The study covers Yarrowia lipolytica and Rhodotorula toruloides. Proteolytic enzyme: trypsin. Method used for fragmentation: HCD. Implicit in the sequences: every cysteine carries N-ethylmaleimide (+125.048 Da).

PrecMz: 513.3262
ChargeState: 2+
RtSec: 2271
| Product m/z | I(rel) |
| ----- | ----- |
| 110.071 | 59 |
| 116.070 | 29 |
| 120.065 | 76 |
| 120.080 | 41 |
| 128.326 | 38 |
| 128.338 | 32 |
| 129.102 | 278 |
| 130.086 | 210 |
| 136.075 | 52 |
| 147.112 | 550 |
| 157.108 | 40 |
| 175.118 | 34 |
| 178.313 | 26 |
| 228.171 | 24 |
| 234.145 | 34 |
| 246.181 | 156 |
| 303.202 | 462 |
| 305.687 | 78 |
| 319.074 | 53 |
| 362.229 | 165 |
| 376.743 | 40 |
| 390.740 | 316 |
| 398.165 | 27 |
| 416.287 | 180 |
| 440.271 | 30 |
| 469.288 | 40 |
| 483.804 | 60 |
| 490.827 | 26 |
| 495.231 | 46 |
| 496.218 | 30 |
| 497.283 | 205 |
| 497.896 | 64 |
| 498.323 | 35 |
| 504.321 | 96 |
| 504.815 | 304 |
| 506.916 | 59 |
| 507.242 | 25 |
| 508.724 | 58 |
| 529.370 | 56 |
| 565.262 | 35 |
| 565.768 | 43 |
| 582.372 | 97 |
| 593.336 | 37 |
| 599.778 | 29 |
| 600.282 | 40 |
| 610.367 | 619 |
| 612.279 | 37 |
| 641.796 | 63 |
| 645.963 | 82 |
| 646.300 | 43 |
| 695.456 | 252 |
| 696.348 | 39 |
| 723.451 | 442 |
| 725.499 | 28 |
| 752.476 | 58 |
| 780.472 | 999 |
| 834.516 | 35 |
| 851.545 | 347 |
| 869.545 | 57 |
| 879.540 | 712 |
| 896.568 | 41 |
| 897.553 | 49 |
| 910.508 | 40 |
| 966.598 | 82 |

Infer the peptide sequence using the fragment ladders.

The precursor has m/z 513.3262 and charge 2+, which gives a neutral mass of 1024.638 Da.

y ladder from the C-terminus, baseline water + proton = 19.018:
y1 147.112: +128.094 = K
y2 246.181: +99.069 = V
y3 303.202: +57.021 = G
y4 416.287: +113.085 = L/I
y5 529.370: +113.083 = L/I
y ion 869.545: +340.175 = an unread stretch
Spacing between the final y ion and MH+: 156.10 = R

Starting from a proton (1.007), the b series reads from the N-terminus:
b ion 497.283: +496.276 = an unread stretch
b ion 610.367: +113.084 = L/I
b ion 723.451: +113.084 = L/I
b ion 780.472: +57.021 = G
b ion 879.540: +99.068 = V
The last b ion falls 128.09 short of MH+ minus water, which corresponds to K

The steps fix R[340.175]LLGVK, where a mass stands for residues that they leave open. I and L are not distinguished.

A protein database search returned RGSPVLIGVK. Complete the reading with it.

The gap of 340.175 is GSPV, calculated 340.175.
Whole peptide: calculated 1024.639 Da, measured 1024.638.

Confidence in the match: confident, 99%
Peak assignments:
ion	m/z
y1-H2O	129.102
y1-NH3	130.086
y1	147.112
y2-H2O	228.171
y2	246.181
y3	303.202
b6++	305.687
b7++	362.229
b8++	390.740
y4	416.287
b9++	440.271
a5	469.288
b5	497.283
precursor-H2O++	504.321
precursor-NH3++	504.815
y5	529.370
a6	582.372
b6-NH3	593.336
b6	610.367
a7	695.456
b7	723.451
a8	752.476
b8	780.472
a9	851.545
y9	869.545
b9	879.540